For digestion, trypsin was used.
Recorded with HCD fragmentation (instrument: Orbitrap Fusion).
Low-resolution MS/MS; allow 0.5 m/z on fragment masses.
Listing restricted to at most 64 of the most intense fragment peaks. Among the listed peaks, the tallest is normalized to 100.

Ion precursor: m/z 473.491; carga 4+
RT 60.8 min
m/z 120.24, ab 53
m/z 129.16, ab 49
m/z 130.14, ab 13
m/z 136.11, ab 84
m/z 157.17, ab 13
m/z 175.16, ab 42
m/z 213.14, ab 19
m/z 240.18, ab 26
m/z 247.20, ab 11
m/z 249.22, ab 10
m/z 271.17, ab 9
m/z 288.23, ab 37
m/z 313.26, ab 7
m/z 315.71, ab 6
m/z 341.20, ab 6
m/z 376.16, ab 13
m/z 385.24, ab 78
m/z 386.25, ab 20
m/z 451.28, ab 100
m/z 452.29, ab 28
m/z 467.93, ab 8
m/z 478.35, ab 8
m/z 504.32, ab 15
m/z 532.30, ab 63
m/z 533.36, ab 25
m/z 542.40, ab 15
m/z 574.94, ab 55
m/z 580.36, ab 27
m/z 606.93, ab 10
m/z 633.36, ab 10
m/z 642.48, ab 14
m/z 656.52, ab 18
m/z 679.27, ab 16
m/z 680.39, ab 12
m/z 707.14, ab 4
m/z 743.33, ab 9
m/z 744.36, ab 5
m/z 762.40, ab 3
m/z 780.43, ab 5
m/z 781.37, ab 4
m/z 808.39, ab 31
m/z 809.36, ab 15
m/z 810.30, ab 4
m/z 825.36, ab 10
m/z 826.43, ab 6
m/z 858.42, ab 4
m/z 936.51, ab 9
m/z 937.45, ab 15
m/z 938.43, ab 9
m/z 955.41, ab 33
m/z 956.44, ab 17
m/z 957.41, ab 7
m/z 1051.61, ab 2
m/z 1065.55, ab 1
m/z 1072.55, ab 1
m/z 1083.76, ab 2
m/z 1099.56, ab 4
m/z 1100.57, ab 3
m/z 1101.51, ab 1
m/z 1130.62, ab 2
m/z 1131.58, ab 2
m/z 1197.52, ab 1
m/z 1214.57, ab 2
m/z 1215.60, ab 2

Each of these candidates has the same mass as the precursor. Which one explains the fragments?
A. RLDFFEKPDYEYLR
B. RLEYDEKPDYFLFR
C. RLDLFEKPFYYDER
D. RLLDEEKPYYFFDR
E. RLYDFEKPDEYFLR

A fits best.

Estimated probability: 99%
Peak assignments: {"y3": 451.28, "imm Y": 136.11, "b3": 385.24, "b4": 532.30, "b9++": 574.94, "imm F": 120.24, "a1": 129.16, "y1": 175.16, "y2": 288.23, "y7": 955.41, "b6": 808.39, "y3 iso1": 452.29, "y4": 580.36, "b4 iso1": 533.36, "b3 iso1": 386.25, "b10++": 656.52, "y7 iso1": 956.44, "b5": 679.27, "b6 iso1": 809.36, "y7-H2O": 937.45, "a4": 504.32, "y8++": 542.40, "y1-H2O": 157.17, "y9++": 606.93, "y2-NH3": 271.17, "b7": 936.51, "y5": 743.33, "y7-H2O iso1": 938.43, "y7++": 478.35, "a6": 780.43, "y5 iso1": 744.36, "y6": 858.42, "b9-H2O": 1130.62}